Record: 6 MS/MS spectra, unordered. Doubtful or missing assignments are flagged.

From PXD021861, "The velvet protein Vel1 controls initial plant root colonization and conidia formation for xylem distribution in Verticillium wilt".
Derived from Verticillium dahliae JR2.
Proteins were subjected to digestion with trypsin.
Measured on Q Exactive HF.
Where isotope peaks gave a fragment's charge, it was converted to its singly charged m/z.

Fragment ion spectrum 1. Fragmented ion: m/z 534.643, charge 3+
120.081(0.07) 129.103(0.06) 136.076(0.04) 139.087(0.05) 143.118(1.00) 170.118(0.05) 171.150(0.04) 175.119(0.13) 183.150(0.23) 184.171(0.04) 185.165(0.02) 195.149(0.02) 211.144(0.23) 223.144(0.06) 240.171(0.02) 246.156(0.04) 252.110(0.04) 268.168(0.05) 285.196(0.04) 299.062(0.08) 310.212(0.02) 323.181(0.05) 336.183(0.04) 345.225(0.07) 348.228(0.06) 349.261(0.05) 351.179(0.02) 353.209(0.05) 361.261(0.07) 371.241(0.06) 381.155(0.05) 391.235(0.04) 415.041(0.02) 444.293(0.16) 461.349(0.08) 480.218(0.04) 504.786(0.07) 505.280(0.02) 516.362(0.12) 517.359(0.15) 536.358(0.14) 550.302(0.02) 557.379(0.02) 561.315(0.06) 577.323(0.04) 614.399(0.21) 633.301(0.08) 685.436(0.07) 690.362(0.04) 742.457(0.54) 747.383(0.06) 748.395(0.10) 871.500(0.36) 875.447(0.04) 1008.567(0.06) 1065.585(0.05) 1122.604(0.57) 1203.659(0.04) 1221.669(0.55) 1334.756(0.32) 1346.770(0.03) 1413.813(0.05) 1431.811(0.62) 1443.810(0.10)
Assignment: (cam)-LPLVGGHEGAGIVVAR
Probability correct: 75%
Fragment annotation: {"175.119": "y1", "246.156": "y2", "345.225": "y3", "444.293": "y4", "557.379": "y5", "614.399": "y6", "685.436": "y7", "742.457": "y8", "871.500": "y9", "1008.567": "y10", "504.786": "y10 2+", "1065.585": "y11", "1122.604": "y12", "1221.669": "y13", "1334.756": "y14", "1431.811": "y15", "268.168": "b2", "1203.659": "y13-H2O", "143.118": "a1", "240.171": "a2", "183.150": "int. PL-CO", "211.144": "int. PL", "252.110": "int. GGH", "310.212": "int. PLV", "351.179": "int. VGGH", "381.155": "int. GGHE", "561.315": "int. PLVGGH"}

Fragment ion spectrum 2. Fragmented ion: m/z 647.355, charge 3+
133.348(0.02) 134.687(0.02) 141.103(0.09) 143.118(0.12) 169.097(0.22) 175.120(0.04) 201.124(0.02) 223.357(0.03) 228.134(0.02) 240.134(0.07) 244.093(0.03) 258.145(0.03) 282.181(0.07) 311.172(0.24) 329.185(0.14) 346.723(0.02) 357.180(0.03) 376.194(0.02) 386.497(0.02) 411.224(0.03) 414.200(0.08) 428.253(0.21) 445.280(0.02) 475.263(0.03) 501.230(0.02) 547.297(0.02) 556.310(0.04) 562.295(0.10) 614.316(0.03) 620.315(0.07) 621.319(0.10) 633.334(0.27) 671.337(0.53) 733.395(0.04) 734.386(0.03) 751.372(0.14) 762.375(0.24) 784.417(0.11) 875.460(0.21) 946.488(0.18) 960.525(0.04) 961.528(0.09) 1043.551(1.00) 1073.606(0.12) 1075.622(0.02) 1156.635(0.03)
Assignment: (cam)-ISAVQDIIPALEASTQAR
Probability correct: 75%
Fragment annotation: {"175.120": "y1", "475.263": "y4", "562.295": "y5", "633.334": "y6", "762.375": "y7", "875.460": "y8", "1043.551": "y10", "1156.635": "y11", "258.145": "b2", "329.185": "b3", "428.253": "b4", "556.310": "b5", "671.337": "b6", "784.417": "b7", "240.134": "b2-H2O", "311.172": "b3-H2O", "143.118": "a1", "141.103": "int. PA-CO", "169.097": "int. PA", "228.134": "int. VQ", "244.093": "int. QD", "282.181": "int. IPA", "357.180": "int. QDI", "411.224": "int. PALE", "414.200": "int. AVQD"}

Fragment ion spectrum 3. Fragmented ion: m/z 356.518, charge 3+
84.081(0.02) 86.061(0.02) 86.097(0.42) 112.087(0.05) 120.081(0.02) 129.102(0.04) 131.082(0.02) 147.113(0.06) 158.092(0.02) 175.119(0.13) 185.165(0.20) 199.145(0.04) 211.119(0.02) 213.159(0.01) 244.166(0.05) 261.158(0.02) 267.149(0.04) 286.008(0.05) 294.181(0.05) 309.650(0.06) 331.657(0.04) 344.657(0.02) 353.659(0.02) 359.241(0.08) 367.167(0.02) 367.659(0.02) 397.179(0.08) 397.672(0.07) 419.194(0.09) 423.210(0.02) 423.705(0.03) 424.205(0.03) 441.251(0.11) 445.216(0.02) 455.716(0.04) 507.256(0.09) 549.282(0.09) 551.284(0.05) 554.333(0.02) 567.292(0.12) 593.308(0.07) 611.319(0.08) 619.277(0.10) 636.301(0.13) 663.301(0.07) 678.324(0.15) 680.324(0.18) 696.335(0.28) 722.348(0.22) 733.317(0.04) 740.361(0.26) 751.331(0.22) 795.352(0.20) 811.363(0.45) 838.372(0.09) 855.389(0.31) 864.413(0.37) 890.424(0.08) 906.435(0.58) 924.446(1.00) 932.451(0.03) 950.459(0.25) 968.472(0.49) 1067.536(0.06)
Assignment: VLDELTLAR and a calcium ion in place of two protons (+37.947 Da), position not fixed by the fragments
Probability correct: 90%
Fragment annotation: {"175.119": "y1", "359.241": "y3", "740.361": "y6", "855.389": "y7", "968.472": "y8", "213.159": "b2", "158.092": "y1-NH3", "722.348": "y6-H2O", "419.194": "y7-H2O 2+", "950.459": "y8-H2O", "185.165": "a2", "1067.536": "p", "86.097": "immonium L/I", "112.087": "immonium R-NH3"}

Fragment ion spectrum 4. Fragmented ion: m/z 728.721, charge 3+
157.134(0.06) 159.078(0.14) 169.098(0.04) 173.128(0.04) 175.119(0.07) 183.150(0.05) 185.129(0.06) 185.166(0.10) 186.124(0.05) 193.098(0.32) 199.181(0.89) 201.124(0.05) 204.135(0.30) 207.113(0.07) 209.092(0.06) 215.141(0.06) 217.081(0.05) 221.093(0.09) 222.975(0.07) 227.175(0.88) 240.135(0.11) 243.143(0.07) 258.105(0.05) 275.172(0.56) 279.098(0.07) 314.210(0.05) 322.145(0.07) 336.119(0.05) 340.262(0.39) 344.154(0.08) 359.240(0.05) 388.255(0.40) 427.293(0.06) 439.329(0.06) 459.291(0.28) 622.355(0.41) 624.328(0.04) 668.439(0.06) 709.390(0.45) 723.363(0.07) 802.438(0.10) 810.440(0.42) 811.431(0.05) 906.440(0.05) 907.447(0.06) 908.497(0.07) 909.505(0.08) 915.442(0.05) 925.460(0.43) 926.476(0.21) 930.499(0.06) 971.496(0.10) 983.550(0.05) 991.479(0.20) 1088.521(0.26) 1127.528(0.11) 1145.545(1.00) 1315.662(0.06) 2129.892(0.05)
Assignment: unassigned

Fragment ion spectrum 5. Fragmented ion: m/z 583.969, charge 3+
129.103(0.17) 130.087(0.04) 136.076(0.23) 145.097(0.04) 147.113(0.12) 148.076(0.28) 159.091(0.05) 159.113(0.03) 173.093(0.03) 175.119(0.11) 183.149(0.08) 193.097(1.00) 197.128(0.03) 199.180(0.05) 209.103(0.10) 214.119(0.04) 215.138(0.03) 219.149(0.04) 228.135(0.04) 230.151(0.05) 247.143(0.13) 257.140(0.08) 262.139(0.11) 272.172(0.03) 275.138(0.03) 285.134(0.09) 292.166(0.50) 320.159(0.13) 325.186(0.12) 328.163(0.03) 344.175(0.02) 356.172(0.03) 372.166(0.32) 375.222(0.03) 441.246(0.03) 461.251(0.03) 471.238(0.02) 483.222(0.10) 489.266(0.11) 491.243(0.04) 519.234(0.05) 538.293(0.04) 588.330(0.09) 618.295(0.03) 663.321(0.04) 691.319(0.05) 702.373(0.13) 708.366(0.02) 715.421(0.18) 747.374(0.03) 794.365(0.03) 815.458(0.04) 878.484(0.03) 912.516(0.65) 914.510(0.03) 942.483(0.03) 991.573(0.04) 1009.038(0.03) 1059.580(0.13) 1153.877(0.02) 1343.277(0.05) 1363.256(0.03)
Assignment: (cam)-YVYAHFPINVNLDK
Probability correct: 75%
Fragment annotation: {"147.113": "y1", "262.139": "y2", "375.222": "y3", "489.266": "y4", "588.330": "y5", "702.373": "y6", "815.458": "y7", "912.516": "y8", "1059.580": "y9", "320.159": "b2", "483.222": "b3", "691.319": "b5", "129.103": "y1-H2O", "130.087": "y1-NH3", "193.097": "a1", "292.166": "a2", "663.321": "a5", "209.103": "int. AH", "214.119": "int. NV", "228.135": "int. IN", "257.140": "int. HF-CO", "285.134": "int. HF", "325.186": "int. PIN", "356.172": "int. AHF", "372.166": "int. YAH", "441.246": "int. INVN", "519.234": "int. YAHF", "538.293": "int. PINVN", "136.076": "immonium Y"}

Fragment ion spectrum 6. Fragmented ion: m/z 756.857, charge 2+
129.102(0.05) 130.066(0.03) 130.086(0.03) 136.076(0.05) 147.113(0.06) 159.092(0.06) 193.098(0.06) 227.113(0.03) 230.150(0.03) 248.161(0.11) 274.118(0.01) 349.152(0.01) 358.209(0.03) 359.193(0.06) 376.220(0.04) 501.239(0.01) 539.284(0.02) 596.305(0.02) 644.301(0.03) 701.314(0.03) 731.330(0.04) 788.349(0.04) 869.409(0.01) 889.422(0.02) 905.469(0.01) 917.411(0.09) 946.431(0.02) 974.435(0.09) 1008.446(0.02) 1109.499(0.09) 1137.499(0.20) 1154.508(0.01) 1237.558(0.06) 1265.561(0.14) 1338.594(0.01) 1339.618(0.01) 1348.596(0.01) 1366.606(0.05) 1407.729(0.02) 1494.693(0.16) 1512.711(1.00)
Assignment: SRAE(cam)AESWYQTK
Probability correct: 35%
Competing matches: (cam)-SRAEAESWYQTK (confidence 30%)
The peaks do not settle the modification site.
Fragment annotation (top candidate): {"147.113": "y1", "248.161": "y2", "376.220": "y3", "539.284": "y4", "501.239": "b4", "788.349": "b7", "974.435": "b8", "1137.499": "b9", "1265.561": "b10", "1366.606": "b11", "129.102": "y1-H2O", "130.086": "y1-NH3", "230.150": "y2-H2O", "358.209": "y3-H2O", "359.193": "y3-NH3", "227.113": "b2-NH3", "1348.596": "b11-H2O", "1109.499": "a9", "1237.558": "a10", "1512.711": "p", "136.076": "immonium Y", "159.092": "immonium W"}